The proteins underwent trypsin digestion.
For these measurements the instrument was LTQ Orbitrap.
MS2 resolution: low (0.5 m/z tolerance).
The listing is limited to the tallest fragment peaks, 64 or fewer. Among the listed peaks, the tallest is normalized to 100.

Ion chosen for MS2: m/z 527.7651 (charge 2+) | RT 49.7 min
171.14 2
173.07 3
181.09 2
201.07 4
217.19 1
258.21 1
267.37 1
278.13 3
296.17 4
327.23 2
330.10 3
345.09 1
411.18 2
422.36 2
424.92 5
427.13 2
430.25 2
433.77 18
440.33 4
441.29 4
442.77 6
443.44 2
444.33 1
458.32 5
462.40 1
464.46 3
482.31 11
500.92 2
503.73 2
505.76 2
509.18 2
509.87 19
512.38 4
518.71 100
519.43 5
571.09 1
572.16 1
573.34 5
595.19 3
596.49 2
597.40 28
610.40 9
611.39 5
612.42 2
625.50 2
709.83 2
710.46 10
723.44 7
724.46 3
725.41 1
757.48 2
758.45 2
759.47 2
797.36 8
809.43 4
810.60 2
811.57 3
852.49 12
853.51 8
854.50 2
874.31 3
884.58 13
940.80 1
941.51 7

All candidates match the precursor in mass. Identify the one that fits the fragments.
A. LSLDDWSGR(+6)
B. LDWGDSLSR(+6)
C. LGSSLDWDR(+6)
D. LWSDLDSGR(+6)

Answer C: LGSSLDWDR(+6). Match counts for b and y ions: 5 for A, 3 for B, 16 for C and 4 for D.

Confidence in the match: 0.99
Explained peaks: y1 +R(+6) = 181.09 | y2 +D = 296.17 | y3 +W = 482.31 | y4 +D = 597.40 | y5 +L = 710.46 | y6 +S = 797.36 | y7 +S = 884.58 | y7++ = 442.77 | y8 +G = 941.51 | b2 +LG = 171.14 | b5 +SSL = 458.32 | b6 +D = 573.34 | b7 +W = 759.47 | b8 +D = 874.31 | y2-H2O = 278.13 | y7-H2O++ = 433.77 | b4-H2O = 327.23 | b5-H2O = 440.33 | precursor-H2O++ = 518.71